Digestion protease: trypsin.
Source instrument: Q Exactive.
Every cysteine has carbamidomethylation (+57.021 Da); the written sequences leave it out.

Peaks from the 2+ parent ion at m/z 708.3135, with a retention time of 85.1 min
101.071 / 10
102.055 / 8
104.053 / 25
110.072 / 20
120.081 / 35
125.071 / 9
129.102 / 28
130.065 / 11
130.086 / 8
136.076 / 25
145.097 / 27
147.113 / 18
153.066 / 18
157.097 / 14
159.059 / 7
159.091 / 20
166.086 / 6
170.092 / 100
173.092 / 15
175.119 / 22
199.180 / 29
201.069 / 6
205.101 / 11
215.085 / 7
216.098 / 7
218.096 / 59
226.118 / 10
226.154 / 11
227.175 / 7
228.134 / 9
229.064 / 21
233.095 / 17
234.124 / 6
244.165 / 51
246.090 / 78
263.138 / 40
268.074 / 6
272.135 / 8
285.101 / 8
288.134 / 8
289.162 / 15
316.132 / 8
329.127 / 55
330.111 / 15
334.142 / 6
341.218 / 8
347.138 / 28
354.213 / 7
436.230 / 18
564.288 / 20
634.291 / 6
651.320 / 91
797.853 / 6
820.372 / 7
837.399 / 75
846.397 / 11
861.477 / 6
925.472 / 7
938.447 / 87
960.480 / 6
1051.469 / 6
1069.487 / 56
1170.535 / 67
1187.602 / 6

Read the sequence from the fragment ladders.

The precursor's neutral mass is 1414.612 Da, given m/z 708.3135 and charge 2+.

The y ladder begins at 19.018 (water plus a proton) and is read from the C-terminus:
y1 175.119: +156.101 = R
y2 289.162: +114.043 = N
y3 436.230: +147.068 = F
y4 564.288: +128.058 = Q
y5 651.320: +87.032 = S
y6 837.399: +186.079 = W
y7 938.447: +101.048 = T
y8 1069.487: +131.040 = M
y9 1170.535: +101.048 = T
Between the last y ion and the whole peptide (MH+): 245.08 = a gap that could be M + N

With a proton (1.007) as the starting point, the b ladder from the N-terminus reads:
b2 246.090: +245.083 = a gap that could be M + N
b3 347.138: +101.048 = T

These singly charged ions give only part of the sequence: [gap 245.083]TMTWSQFNR.

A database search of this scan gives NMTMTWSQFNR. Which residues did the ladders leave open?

Gap 245.083 -> NM (245.083)
Whole peptide: calculated 1414.612 Da, measured 1414.612.

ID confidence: confident
Matched peaks: 175.12: y1; 289.16: y2; 436.23: y3; 564.29: y4; 651.32: y5; 837.40: y6; 938.45: y7; 1069.49: y8; 1170.54: y9; 246.09: b2; 347.14: b3; 272.14: y2-NH3; 634.29: y5-NH3; 820.37: y6-NH3; 1051.47: y8-H2O; 229.06: b2-NH3; 329.13: b3-H2O; 330.11: b3-NH3; 218.10: a2; 205.10: internal-MT-CO; 215.09: internal-MT-H2O; 216.10: internal-SQ; 233.10: internal-MT; 288.13: internal-TW; 316.13: internal-TMT-H2O; 334.14: internal-TMT; 101.07: Imm-Q; 104.05: Imm-M; 120.08: Imm-F; 159.09: Imm-W